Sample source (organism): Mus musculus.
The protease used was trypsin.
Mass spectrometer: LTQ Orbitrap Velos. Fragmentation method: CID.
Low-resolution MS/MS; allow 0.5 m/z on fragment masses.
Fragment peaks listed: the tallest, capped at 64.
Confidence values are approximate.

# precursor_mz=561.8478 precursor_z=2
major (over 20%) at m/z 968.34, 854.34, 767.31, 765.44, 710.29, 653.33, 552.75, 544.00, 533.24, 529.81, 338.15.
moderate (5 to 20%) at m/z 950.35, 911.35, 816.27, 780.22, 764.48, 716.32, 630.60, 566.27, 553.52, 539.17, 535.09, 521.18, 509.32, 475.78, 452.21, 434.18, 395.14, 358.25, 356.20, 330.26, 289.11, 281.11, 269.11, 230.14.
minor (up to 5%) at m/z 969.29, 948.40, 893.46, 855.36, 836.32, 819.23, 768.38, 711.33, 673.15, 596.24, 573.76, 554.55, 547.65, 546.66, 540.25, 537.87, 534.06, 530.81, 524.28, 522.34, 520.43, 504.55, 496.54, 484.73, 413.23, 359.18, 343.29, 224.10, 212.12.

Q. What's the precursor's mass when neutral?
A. 1121.681 Da. Working: subtract the proton mass 1.00728 from the m/z, then multiply by 2.

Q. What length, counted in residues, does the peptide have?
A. A total of 8 residues.

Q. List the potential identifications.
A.
- [+229.1629]-QPPLVPSR [fairly confident]

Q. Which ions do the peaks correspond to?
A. 330.26 (a1+); 358.25 (b1+); 524.28 (a3+); 552.75 (precursor-H2O++); 764.48 (b5+); 765.44 (y7+)

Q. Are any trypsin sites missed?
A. There are none.